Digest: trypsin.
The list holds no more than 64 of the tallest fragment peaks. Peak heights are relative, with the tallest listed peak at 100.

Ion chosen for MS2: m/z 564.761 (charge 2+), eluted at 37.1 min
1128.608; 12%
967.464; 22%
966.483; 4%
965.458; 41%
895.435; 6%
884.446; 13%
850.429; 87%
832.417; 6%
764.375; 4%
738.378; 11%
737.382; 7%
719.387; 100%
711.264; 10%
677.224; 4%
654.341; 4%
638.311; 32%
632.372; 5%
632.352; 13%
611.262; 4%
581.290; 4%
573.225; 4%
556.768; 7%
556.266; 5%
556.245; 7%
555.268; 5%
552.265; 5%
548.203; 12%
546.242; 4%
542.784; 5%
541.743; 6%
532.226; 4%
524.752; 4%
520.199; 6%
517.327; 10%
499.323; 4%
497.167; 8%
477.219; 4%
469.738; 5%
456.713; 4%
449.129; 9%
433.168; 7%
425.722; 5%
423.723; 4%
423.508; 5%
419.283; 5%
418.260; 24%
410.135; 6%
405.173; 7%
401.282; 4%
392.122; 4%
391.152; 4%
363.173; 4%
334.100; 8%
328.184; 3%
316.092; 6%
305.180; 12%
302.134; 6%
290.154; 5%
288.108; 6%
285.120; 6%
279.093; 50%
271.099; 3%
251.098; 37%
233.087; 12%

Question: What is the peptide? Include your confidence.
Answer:
  YDMSDVISAK, probability 0.99

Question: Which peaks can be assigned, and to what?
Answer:
305.180,y3
418.260,y4
517.327,y5
632.352,y6
719.387,y7
850.429,y8
425.722,y8^2
965.458,y9
279.093,b2
410.135,b3
497.167,b4
711.264,b6
499.323,y5-H2O
832.417,y8-H2O
392.122,b3-H2O
251.098,a2
556.245,precursor-NH3^2
302.134,int. SDV
328.184,int. DVI
449.129,int. DMSD

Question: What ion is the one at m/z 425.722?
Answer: m/z 425.722 is due to y8^2, that is, the last 8 residues (MSDVISAK), charge 2+.

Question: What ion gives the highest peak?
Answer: m/z 719.387 is assigned as y7, that is, the last 7 residues (SDVISAK), charge 1+.

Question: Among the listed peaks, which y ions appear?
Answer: y3, y4, y5, y6, y7, y8 and y9.